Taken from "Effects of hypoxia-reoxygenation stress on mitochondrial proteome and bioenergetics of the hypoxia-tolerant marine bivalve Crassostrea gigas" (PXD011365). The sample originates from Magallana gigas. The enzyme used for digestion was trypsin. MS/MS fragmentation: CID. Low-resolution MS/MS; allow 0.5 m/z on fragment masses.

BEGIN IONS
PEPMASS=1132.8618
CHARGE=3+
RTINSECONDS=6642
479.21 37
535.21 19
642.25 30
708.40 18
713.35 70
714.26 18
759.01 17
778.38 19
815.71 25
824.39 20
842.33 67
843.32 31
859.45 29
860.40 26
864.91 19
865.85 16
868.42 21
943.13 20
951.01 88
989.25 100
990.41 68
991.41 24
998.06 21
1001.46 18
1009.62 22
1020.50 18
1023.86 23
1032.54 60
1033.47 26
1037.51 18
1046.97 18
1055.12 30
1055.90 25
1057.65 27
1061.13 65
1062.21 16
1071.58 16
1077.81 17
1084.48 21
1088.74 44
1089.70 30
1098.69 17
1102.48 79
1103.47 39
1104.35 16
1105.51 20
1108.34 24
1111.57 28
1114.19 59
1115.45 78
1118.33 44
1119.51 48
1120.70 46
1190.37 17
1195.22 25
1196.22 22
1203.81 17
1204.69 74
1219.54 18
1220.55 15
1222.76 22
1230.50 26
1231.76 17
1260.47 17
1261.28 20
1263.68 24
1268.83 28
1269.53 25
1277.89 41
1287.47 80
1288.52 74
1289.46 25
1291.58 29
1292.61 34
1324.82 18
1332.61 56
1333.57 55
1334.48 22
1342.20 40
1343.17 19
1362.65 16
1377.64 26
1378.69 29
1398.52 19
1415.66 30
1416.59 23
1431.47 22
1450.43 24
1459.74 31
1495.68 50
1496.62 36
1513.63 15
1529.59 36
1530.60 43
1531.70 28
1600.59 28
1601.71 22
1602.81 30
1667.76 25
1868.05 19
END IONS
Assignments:
y4: 479.21
y5: 642.25
y6: 713.35
y7: 842.33
y8: 989.25
y9: 1102.48
y10: 1230.50
y11: 1287.47
y12: 1415.66
y12 2+: 708.40
y13: 1529.59
y14: 1600.59
y16 2+: 864.91
y18 2+: 951.01
y19 2+: 1032.54
y20 2+: 1088.74
y26 2+: 1431.47
b4: 535.21
b7: 859.45
b10: 1219.54
b11: 1332.61
b12: 1495.68
b14: 1667.76
b19 2+: 1055.12
b23 2+: 1277.89
b24 2+: 1342.20
b25 2+: 1377.64
y9-H2O: 1084.48
b8-H2O: 1001.46
b22-H2O 2+: 1195.22
y11-H2O or y23 2+: 1269.53
y6 isotope: 714.26
y7 isotope: 843.32
y8 isotope: 990.41
y9 isotope: 1103.47
b10 isotope: 1220.55
y11 isotope: 1288.52
b11 isotope: 1333.57
y12 isotope: 1416.59
b12 isotope: 1496.62
y13 isotope: 1530.60
y14 isotope: 1601.71
Candidate: YENKPNIC[Carbamidomethyl]VTLYGDGAANQGQLFEAYNM[Oxidation]AK as its M+1 isotope [favoured]; alternatively YENKPN[Deamidated]IC[Carbamidomethyl]VTLYGDGAANQGQLFEAYNM[Oxidation]AK [outside chance]
The 1 Da shift has two readings: isotope or deamidation.